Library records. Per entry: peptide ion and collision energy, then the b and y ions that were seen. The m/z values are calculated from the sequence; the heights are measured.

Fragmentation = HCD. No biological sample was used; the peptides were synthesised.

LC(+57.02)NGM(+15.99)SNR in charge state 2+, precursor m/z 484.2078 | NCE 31
175.12 14 y1
289.16 8 y2
376.19 24 y3
445.19 13 b4
580.25 25 y5
694.29 100 y6

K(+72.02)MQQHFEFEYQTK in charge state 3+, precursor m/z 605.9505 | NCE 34
147.11 100 y1
248.16 21 y2
270.14 11 y4 2+
332.16 12 b2
363.17 13 b5 2+
460.22 19 b3
539.28 19 y4
574.76 16 b8 2+
725.34 16 b5
808.36 12 y12 2+
815.39 20 y6
944.44 13 y7
1091.50 27 y8

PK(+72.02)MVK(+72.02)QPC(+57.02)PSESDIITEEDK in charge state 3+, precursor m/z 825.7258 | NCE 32
147.11 27 y1
196.09 1 y3 2+
262.14 19 y2
298.18 38 b2
311.14 1 y5 2+
364.70 28 b5 2+
391.18 9 y3
428.73 15 b6 2+
429.22 63 b3
477.26 15 b7 2+
520.22 10 y4
528.29 38 b4
621.27 27 y5
633.29 1 y11 2+
681.82 18 y12 2+
728.40 31 b5
734.36 25 y6
856.46 100 b6
962.47 2 y8
1049.50 25 y9
1113.54 3 b8
1178.54 15 y10
1210.60 1 b9
1265.57 11 y11
1362.63 79 y12

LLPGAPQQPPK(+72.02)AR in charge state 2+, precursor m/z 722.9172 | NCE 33
175.12 22 y1
227.18 6 b2
452.29 5 b5
497.28 64 y8 2+
532.80 11 y9 2+
543.32 9 y4
609.83 68 y11 2+
640.38 100 y5
666.38 11 y12 2+
768.44 24 y6
896.49 7 y7
993.55 94 y8
1064.58 8 y9
1121.61 19 y10
1218.66 30 y11

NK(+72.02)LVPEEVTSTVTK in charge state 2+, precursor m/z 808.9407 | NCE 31
147.11 14 y1
248.16 2 y2
315.17 100 b2
347.23 4 y3
428.25 58 b3
527.32 12 b4
535.31 3 y5
541.79 1 b9 2+
545.78 4 y10 2+
636.36 5 y6
685.36 1 b12 2+
735.42 1 y7
753.41 1 b6
864.47 1 y8
981.53 1 b8
993.51 2 y9
1090.56 66 y10
1169.60 1 b10
1189.63 16 y11
1302.72 8 y12

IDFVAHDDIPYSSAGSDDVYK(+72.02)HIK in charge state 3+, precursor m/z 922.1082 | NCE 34
147.11 7 y1
229.12 8 b2
260.20 7 y2
376.19 9 b3
397.26 25 y3
457.21 3 b8 2+
475.26 2 b4
487.77 1 y7 2+
562.27 8 b10 2+
588.80 2 y9 2+
597.37 17 y4
617.31 6 y10 2+
652.83 3 y11 2+
683.35 7 b6
696.34 3 y12 2+
739.86 2 y13 2+
760.44 24 y5
798.38 13 b7
838.38 2 b16 2+
859.50 13 y6
869.92 4 y15 2+
913.41 58 b8
974.53 13 y7
1026.49 100 b9
1089.56 10 y8
1123.54 2 b10
1145.53 2 y20 2+
1176.59 11 y9
1233.61 36 y10
1286.61 8 b11
1304.65 14 y11
1373.64 3 b12
1391.68 12 y12
1478.71 14 y13
1641.78 5 y14
1738.83 5 y15